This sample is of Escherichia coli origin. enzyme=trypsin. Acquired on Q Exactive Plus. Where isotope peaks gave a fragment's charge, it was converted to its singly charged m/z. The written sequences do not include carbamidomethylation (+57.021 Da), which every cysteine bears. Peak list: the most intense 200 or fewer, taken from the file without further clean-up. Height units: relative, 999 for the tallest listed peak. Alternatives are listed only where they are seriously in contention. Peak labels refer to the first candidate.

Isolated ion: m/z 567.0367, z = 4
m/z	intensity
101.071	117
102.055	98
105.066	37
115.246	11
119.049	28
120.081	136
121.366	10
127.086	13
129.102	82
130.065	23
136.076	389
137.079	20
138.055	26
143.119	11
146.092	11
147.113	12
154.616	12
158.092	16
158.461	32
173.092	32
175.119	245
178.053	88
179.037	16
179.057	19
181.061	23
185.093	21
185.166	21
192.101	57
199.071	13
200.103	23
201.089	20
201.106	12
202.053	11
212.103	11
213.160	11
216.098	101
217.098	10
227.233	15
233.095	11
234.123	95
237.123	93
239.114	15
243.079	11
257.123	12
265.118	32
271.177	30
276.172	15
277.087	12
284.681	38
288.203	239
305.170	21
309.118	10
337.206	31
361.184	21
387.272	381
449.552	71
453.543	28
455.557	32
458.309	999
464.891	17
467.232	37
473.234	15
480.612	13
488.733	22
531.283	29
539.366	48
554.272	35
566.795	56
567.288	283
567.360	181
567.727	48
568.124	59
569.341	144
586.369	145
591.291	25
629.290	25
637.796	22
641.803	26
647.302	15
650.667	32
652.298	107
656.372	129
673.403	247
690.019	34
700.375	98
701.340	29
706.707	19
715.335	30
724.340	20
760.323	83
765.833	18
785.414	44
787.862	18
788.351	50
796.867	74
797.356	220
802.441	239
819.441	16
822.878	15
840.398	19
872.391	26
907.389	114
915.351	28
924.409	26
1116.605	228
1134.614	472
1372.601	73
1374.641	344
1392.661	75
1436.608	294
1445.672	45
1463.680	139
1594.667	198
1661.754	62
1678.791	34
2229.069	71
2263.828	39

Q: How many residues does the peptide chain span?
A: Residue count: 19.

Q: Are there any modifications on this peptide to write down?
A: The answer is no.

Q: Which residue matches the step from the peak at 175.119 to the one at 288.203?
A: The separation is 113.084, consistent with leucine or isoleucine (L/I) at residue mass 113.084.

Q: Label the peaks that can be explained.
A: {"175.119": "y1", "288.203": "y2", "387.272": "y3", "458.309": "y4", "586.369": "y5", "673.403": "y6", "337.206": "y6^2", "802.441": "y7", "265.118": "b2", "760.323": "b6", "907.389": "b7", "1392.661": "b11", "464.891": "b11^3", "1463.680": "b12", "796.867": "b13^2", "840.398": "b14^2", "158.092": "y1-NH3", "271.177": "y2-NH3", "569.341": "y5-NH3", "656.372": "y6-NH3", "785.414": "y7-NH3", "637.796": "b10-NH3^2", "1374.641": "b11-H2O", "1445.672": "b12-H2O", "787.862": "b13-H2O^2", "788.351": "b13-NH3^2", "1661.754": "b14-H2O", "237.123": "a2", "173.092": "int TA", "185.166": "int VI-CO", "200.103": "int QA", "201.089": "int AE", "213.160": "int VI", "216.098": "int SQ", "239.114": "int TH", "257.123": "int QQ", "276.172": "int FK", "101.071": "Q immonium", "102.055": "E immonium", "120.081": "F immonium", "136.076": "Y immonium", "137.079": "Y immonium isotope"}

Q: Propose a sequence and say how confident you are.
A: {"YTTHEQFKQQTAESQAVIR": "firm, 99%"}